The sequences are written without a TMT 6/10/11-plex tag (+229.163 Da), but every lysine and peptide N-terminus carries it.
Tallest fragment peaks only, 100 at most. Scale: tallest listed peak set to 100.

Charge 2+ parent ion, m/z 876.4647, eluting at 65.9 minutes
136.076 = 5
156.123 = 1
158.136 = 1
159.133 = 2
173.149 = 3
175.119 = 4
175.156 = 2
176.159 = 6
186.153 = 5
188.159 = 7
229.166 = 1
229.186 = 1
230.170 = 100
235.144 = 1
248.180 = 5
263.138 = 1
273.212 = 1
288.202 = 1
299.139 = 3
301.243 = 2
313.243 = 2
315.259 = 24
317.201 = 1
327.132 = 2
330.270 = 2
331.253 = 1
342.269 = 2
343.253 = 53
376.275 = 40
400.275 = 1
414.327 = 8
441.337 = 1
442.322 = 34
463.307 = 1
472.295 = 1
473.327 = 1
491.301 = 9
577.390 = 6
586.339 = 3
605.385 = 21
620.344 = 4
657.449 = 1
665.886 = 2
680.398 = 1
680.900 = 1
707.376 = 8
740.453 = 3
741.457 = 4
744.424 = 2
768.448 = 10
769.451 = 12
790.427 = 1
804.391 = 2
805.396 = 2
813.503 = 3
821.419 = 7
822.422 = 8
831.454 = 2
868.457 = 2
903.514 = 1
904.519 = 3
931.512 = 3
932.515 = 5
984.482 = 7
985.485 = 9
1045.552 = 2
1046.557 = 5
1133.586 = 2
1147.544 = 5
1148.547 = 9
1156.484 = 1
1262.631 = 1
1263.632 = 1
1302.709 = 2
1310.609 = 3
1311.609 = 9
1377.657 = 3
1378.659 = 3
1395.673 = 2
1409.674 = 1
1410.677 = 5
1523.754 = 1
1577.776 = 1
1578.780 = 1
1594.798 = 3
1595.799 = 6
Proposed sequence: LVYYYNSEDK (99%)
Modifications: only the fixed ones
Molecular formula: C76[13C]8H124N14[15N]2O24
Calculated mass: 1750.9183 Da
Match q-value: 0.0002
Organism: Drosophila melanogaster
Order not fixed by the main ion series: none
Peaks accounted for: 230.17 [intact tag], 343.25 [b1], 376.28 [y1], 442.32 [b2], 315.26 [a1], 605.39 [b3], 768.45 [b4], 491.30 [y2], 707.38 [y4], 414.33 [a2], 821.42 [y5], 984.48 [y6], 577.39 [a3], 136.08 [imm Y], 1147.54 [y7], 620.34 [y3], 740.45 [a4], 931.51 [b5], 1310.61 [y8], 299.14 [internal-YY-CO], 1045.55 [b6], 805.40 [y5-NH3 isotope], 804.39 [y5-NH3], 327.13 [internal-YY], 903.51 [a5], 235.14 [internal-VY-CO], 263.14 [internal-VY], 1409.67 [y9]

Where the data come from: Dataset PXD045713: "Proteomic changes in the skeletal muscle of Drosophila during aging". The sample was taken from Drosophila melanogaster. Experimental condition: run type: fraction series; strain: w1118; material: thorax (skeletal muscle), male; mixed conditions: age 1 week and 8 weeks; fraction: 1. Protease for the digest: trypsin. MS instrument: Orbitrap Fusion | fragmentation: HCD.